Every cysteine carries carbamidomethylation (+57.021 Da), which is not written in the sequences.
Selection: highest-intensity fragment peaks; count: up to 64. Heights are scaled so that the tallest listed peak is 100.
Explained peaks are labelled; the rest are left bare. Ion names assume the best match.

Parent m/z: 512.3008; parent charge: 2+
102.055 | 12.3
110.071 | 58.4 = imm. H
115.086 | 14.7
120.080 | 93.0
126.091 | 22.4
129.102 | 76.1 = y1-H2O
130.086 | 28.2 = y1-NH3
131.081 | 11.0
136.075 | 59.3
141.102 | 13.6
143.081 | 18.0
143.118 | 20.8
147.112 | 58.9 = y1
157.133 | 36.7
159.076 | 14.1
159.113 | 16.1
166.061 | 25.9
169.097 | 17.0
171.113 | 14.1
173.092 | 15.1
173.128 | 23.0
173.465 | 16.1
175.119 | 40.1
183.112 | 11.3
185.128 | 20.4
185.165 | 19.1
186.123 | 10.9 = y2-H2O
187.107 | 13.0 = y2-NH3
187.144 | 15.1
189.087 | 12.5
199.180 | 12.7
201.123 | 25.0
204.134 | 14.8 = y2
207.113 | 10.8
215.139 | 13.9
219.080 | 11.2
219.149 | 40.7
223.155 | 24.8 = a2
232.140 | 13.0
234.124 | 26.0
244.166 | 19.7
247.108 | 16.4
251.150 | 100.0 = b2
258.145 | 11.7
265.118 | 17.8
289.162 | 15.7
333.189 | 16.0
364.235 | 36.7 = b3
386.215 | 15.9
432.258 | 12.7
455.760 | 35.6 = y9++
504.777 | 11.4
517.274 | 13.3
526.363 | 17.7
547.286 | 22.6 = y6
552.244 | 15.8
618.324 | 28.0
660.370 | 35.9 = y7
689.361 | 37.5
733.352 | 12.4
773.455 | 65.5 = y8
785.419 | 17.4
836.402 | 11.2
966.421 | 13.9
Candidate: LHLLAGQSGK, probability 0.50; IHLLAGQSGK, probability 0.50
Mass alone cannot separate the I and L versions.
Precursor neutral mass: 1022.587 Da

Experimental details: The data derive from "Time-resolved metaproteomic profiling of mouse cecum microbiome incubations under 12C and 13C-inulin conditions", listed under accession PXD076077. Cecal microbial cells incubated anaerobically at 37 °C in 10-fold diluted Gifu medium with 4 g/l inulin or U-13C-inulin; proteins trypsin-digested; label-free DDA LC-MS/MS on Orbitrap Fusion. Digestion protease: trypsin. MS2 spectra: HCD, acquired on Orbitrap Fusion.